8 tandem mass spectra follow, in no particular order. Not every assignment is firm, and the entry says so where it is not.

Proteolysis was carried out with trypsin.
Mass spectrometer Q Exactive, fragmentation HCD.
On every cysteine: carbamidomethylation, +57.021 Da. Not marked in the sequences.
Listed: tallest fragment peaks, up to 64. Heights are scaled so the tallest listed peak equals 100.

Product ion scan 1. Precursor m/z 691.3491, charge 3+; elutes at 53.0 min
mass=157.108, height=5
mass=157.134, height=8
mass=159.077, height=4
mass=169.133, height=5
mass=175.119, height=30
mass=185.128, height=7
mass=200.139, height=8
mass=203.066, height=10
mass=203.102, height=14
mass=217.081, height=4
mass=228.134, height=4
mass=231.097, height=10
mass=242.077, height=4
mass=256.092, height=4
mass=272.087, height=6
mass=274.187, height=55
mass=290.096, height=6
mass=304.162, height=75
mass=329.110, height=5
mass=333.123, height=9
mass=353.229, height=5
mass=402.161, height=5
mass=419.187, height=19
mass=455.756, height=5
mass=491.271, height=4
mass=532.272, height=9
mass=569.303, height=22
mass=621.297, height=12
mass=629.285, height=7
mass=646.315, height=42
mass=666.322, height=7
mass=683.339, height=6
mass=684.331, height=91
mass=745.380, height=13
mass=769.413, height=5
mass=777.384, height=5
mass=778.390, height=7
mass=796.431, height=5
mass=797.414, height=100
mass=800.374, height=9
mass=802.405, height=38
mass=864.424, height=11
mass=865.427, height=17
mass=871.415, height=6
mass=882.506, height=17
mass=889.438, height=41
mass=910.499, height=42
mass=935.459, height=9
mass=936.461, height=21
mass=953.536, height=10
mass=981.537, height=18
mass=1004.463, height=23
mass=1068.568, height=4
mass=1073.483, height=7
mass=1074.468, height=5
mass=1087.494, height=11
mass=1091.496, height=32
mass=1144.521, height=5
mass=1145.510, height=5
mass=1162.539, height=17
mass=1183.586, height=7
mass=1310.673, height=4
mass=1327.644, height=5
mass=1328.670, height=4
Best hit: unknown

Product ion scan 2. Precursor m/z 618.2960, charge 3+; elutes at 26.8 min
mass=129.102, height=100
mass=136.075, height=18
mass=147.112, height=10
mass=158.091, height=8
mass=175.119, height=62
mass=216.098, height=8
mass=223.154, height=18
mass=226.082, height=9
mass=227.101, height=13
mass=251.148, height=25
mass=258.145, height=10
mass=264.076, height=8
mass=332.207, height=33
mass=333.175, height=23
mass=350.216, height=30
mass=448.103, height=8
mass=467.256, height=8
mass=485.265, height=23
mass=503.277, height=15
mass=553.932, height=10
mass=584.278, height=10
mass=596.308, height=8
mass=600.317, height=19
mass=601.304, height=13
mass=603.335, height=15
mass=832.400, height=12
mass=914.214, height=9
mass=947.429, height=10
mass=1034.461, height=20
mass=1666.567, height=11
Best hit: HLVPENQSDNDNWKR isolated at M+1 98%
Molecular formula: C78H118N26O27
Ion assignments: 175.119 -> y_1, 603.335 -> y_4, 832.400 -> y_6, 947.429 -> y_7, 1034.461 -> y_8, 251.148 -> b_2, 350.216 -> b_3, 158.091 -> y_1-NH3, 332.207 -> b_3-H2O, 223.154 -> a_2, 216.098 -> int. QS, 227.101 -> int. PE

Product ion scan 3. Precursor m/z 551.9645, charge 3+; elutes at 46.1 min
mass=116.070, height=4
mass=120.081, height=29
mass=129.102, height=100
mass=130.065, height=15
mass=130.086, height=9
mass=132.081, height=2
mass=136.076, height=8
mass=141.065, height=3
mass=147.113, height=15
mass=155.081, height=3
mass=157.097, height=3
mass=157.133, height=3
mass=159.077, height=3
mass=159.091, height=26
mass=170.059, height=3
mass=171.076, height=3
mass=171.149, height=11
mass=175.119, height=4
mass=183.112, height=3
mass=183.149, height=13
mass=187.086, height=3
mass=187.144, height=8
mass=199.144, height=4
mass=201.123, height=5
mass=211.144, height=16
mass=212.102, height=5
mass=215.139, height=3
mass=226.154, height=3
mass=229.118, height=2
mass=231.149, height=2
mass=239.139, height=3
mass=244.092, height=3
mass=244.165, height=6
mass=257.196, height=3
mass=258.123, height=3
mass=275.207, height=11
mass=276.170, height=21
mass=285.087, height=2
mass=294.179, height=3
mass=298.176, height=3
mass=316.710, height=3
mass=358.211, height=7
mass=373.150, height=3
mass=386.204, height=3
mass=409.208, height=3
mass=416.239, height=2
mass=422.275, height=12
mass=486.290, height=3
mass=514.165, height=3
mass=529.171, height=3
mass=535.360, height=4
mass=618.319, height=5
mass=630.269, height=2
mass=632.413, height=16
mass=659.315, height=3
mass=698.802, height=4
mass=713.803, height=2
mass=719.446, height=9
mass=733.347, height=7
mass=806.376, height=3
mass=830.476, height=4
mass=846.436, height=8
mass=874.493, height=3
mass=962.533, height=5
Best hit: FKGTAWDQSPIFKK isolated at M+1 75%; FKGTAWDQSPLFKK isolated at M+1 20%
The sequence fits with Ile and with Leu.
Ion assignments under the best match: 147.113 -> y_1, 275.207 -> y_2, 422.275 -> y_3, 535.360 -> y_4, 632.413 -> y_5, 316.710 -> y_5++, 719.446 -> y_6, 962.533 -> y_8, 276.170 -> b_2, 806.376 -> b_7, 129.102 -> y_1-H2O, 130.086 -> y_1-NH3, 257.196 -> y_2-H2O, 830.476 -> y_7-NH3, 298.176 -> int. SPI, 358.211 -> int. PIF, 373.150 -> int. AWD, 120.081 -> Imm-F, 159.091 -> Imm-W

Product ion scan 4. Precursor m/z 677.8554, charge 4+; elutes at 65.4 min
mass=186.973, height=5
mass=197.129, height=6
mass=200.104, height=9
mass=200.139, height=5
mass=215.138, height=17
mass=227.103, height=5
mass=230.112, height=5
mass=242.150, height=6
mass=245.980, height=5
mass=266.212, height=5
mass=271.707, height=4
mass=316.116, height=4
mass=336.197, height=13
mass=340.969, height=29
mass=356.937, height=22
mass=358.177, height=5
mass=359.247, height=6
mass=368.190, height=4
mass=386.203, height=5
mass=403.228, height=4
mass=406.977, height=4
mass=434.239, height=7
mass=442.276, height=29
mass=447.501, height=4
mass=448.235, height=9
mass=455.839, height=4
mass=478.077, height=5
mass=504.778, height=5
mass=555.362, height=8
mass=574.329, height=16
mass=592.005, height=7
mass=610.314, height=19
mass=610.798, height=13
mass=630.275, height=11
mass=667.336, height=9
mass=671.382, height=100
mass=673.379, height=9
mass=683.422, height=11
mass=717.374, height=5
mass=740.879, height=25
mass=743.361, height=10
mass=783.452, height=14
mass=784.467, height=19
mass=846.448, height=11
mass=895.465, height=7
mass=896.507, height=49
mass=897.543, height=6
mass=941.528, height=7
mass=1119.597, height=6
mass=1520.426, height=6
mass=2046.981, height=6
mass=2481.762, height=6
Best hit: DAKAEDIVSPGHIFPLM[Oxidation]AQPGGTLAR isolated at M+1 90%
Molecular formula: C119H191N33O37S
Ion assignments: 359.247 -> y_3, 574.329 -> y_6, 671.382 -> y_7, 336.197 -> y_7++, 386.203 -> b_4, 630.275 -> b_6, 743.361 -> b_7, 610.798 -> b_12++, 667.336 -> b_13++, 740.879 -> b_14++, 442.276 -> y_4-H2O, 368.190 -> b_4-H2O, 316.116 -> int. AED, 358.177 -> int. PLM[Oxidation]

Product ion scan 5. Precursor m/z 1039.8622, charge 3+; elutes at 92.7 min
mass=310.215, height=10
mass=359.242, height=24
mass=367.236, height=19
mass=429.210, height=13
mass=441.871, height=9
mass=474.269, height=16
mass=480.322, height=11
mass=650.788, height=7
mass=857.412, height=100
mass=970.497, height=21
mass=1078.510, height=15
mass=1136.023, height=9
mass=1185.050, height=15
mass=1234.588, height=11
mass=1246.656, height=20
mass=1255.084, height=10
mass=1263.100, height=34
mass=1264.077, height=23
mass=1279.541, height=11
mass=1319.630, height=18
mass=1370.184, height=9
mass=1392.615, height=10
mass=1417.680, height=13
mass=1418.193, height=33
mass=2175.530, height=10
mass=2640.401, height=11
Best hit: LGIPVIGVVDTNSSPEGVDYIIPGNDDAIR with a sodium ion in place of a proton (+21.982 Da) (unlocalised) 40%
Ion assignments: 359.242 -> y_3, 474.269 -> y_4, 857.412 -> y_8, 429.210 -> y_8++, 970.497 -> y_9, 1246.656 -> y_11, 1185.050 -> y_22++, 1234.588 -> y_23++, 1263.100 -> y_24++, 1319.630 -> y_25++, 1417.680 -> y_27++, 480.322 -> b_5, 310.215 -> int. IPV, 367.236 -> int. GIPV, 1418.193 -> y_27++ iso1

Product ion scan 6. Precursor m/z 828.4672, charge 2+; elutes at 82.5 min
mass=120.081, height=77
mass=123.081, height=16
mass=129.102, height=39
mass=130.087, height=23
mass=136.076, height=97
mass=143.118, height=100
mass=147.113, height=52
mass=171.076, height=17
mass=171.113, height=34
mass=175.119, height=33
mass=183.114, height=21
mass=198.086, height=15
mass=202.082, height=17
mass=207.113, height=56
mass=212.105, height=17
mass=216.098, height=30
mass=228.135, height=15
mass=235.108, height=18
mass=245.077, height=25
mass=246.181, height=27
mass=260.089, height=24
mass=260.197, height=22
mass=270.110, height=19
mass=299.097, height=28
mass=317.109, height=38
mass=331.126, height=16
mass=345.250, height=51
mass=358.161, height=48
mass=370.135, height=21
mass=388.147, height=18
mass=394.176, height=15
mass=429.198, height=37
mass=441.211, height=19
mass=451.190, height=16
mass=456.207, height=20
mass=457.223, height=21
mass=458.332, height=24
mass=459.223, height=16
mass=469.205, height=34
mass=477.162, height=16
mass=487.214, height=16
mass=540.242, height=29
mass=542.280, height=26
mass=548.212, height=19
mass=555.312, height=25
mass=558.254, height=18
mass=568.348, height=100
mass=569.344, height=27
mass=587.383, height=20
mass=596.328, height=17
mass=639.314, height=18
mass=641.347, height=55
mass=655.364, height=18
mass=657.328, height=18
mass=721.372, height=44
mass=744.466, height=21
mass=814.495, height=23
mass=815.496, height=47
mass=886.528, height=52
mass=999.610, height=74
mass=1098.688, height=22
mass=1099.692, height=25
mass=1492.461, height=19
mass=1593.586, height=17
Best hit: GLGGSDAVLALDE[Methyl]VVVK 65%; GLGGSDAVLALD[Methyl]EVVVK 10%
These differ only in where the modification sits.
Ion assignments under the best match: 147.113 -> y_1, 246.181 -> y_2, 345.250 -> y_3, 587.383 -> y_5, 815.496 -> y_7, 886.528 -> y_8, 999.610 -> y_9, 1098.688 -> y_10, 171.113 -> b_2, 228.135 -> b_3, 487.214 -> b_6, 558.254 -> b_7, 657.328 -> b_8, 129.102 -> y_1-H2O, 130.087 -> y_1-NH3, 469.205 -> b_6-H2O, 540.242 -> b_7-H2O, 639.314 -> b_8-H2O, 143.118 -> a_2, 459.223 -> a_6, 202.082 -> int. GGS, 260.089 -> int. GSD, 317.109 -> int. GGSD, 331.126 -> int. GSDA, 358.161 -> int. DE[Methyl]V, 1099.692 -> y_10 iso1

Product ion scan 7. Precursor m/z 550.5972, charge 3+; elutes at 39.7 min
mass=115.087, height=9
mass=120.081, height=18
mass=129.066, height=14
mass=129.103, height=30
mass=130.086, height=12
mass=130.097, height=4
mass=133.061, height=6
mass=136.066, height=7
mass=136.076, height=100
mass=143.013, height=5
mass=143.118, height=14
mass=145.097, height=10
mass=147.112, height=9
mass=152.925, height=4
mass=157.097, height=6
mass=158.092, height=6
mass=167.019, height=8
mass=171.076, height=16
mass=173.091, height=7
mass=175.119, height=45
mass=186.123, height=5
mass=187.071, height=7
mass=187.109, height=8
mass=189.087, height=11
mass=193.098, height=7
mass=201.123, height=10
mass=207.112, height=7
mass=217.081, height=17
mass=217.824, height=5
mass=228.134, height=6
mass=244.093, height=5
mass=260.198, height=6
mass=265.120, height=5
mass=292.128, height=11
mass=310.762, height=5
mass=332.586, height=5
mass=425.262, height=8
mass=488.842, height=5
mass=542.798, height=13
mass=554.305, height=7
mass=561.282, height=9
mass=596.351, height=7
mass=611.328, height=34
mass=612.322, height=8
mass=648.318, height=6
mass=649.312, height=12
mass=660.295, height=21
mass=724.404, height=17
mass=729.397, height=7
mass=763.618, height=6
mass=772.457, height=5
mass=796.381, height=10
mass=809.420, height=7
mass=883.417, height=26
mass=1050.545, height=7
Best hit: AGYTAADQM[Oxidation]IGEHLR isolated at M+1 99%
Molecular formula: C69H109N21O24S
Ion assignments: 175.119 -> y_1, 425.262 -> y_3, 554.305 -> y_4, 611.328 -> y_5, 724.404 -> y_6, 129.066 -> b_2, 292.128 -> b_3, 158.092 -> y_1-NH3, 136.076 -> Imm-Y

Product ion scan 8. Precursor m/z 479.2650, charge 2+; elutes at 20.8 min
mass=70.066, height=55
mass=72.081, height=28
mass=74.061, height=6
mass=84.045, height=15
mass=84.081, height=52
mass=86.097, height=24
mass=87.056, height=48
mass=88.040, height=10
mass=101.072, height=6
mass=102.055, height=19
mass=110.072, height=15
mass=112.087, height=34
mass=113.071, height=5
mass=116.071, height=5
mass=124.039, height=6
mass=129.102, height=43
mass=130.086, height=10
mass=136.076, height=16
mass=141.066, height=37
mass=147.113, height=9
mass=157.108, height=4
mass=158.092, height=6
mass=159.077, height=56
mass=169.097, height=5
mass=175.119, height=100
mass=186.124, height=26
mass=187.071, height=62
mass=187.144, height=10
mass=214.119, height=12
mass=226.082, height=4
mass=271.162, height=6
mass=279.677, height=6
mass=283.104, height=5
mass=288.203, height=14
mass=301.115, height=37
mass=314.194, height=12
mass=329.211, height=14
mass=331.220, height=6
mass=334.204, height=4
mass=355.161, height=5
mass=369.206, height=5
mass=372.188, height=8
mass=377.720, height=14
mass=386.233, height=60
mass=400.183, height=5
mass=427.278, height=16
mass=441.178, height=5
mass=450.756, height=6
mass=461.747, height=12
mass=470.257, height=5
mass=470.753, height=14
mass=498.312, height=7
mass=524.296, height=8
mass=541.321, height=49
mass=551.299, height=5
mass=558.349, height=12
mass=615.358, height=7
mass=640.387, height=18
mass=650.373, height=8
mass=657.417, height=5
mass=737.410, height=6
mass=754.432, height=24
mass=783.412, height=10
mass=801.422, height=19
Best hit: GENVNIRR 99%
Molecular formula: C38H68N16O13; Precursor mass error: +0.3 ppm
Ion assignments: 175.119 -> y_1, 331.220 -> y_2, 558.349 -> y_4, 279.677 -> y_4++, 657.417 -> y_5, 329.211 -> y_5++, 386.233 -> y_6++, 450.756 -> y_7++, 187.071 -> b_2, 301.115 -> b_3, 400.183 -> b_4, 783.412 -> b_7, 157.108 -> y_1-H2O, 158.092 -> y_1-NH3, 314.194 -> y_2-NH3, 427.278 -> y_3-NH3, 541.321 -> y_4-NH3, 271.162 -> y_4-NH3++, 640.387 -> y_5-NH3, 754.432 -> y_6-NH3, 377.720 -> y_6-NH3++, 283.104 -> b_3-H2O, 159.077 -> a_2, 372.188 -> a_4, 470.257 -> precursor-H2O++, 470.753 -> precursor-NH3++, 186.124 -> int. NV-CO, 214.119 -> int. NV, 72.081 -> Imm-V, 84.045 -> Imm-E-H2O, 86.097 -> Imm-L/I, 87.056 -> Imm-N, 102.055 -> Imm-E, 112.087 -> Imm-R-NH3